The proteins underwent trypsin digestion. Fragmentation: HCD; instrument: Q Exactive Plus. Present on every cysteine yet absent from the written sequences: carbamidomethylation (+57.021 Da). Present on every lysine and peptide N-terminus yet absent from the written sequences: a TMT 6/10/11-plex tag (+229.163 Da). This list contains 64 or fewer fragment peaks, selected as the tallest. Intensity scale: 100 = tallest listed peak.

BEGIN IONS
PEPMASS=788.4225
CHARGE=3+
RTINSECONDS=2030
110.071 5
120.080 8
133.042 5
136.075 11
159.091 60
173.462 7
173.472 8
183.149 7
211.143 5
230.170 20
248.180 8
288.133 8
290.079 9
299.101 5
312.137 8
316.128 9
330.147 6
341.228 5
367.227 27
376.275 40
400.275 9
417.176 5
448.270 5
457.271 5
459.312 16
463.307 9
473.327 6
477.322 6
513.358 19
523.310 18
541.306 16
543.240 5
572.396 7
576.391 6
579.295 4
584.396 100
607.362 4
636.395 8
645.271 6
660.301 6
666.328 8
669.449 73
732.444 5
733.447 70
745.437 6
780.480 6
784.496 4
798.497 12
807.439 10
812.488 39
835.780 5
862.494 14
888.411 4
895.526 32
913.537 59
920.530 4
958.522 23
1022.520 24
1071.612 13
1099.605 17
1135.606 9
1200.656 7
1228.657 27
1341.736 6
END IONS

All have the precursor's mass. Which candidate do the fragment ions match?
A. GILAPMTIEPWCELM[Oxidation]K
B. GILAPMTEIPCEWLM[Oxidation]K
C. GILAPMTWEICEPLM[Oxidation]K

Chosen: C (GILAPMTWEICEPLM[Oxidation]K). Ion types: b and y; matched: 8 for A, 8 for B and 16 for C.

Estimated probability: 0.99
Identified fragments: {"imm C(cam)": 133.04, "imm W": 159.09, "internal-PL-CO": 183.15, "internal-PL": 211.14, "cleaved tag": 230.17, "internal-TW": 288.13, "internal-CE": 290.08, "internal-PMT-H2O": 312.14, "internal-WE": 316.13, "internal-PMT": 330.15, "y(4)^2": 367.23, "y(1)": 376.28, "b(2)": 400.28, "internal-TWE": 417.18, "y(2)-CH4SO": 459.31, "b(3)": 513.36, "y(2)": 523.31, "y(3)-CH4SO": 572.40, "b(4)": 584.40, "y(3)": 636.40, "internal-PMTWE": 645.27, "y(4)-CH4SO": 669.45, "y(4)": 733.45, "a(6)": 784.50, "b(6)": 812.49, "y(5)": 862.49, "b(7)-H2O": 895.53, "b(7)": 913.54, "y(6)-CH4SO": 958.52, "y(6)": 1022.52, "y(7)-CH4SO": 1071.61, "b(8)": 1099.61, "y(7)": 1135.61, "a(9)": 1200.66, "b(9)": 1228.66, "b(10)": 1341.74}